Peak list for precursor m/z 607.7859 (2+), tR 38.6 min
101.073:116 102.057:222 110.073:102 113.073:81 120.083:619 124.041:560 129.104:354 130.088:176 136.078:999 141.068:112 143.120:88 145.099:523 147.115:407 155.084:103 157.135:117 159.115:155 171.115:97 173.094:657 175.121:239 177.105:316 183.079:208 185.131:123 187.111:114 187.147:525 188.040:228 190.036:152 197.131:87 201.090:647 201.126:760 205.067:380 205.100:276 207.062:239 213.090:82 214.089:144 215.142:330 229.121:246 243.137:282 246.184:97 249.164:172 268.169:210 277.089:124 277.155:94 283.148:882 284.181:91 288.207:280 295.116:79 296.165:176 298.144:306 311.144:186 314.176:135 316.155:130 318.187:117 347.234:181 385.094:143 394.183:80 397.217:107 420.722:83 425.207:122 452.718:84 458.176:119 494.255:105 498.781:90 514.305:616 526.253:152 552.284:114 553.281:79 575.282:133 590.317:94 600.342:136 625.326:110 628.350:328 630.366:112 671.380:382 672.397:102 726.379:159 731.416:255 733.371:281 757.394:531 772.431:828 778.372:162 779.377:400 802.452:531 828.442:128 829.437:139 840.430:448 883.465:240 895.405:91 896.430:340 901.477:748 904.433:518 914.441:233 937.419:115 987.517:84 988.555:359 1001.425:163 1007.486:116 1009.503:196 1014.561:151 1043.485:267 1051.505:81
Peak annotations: y(1) (175.121), y(2) (288.207), y(4) (514.305), y(5) (628.350), y(6) (757.394), y(7) (904.433), y(7)²⁺ (452.718), y(8) (1051.505), y(8)²⁺ (526.253), b(2) (311.144), b(3) (458.176), y(7)-CH4SO (840.430), y(7)-CH4SO²⁺ (420.722), y(8)-CH4SO²⁺ (494.255), b(3)-CH4SO (394.183), a(2) (283.148), Imm-E (102.057), Imm-F (120.083), Imm-Y (136.078)
Proposed peptide: YFM[+15.9949]ENPELR (confidence 99%)
PTMs: oxidation on M3 | Chemical formula: C54H79N13O17S | Backbone bonds with an ion: 7 of 8 | From protein: Protein RecA (recA, A0AAW9K4X1) | Residues: 307-315 | Organism: Carnobacterium maltaromaticum | Observed mass: 1213.557 Da

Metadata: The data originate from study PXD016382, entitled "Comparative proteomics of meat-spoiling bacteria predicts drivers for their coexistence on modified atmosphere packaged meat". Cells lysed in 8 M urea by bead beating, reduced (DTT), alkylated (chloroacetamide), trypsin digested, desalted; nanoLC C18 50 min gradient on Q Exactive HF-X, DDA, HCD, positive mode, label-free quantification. Sample details: material: bacterial cells; medium: meat simulation medium; time: exponential growth phase. Enzymatic digestion was performed using trypsin. Which instrument and fragmentation? Q Exactive HF-X and HCD.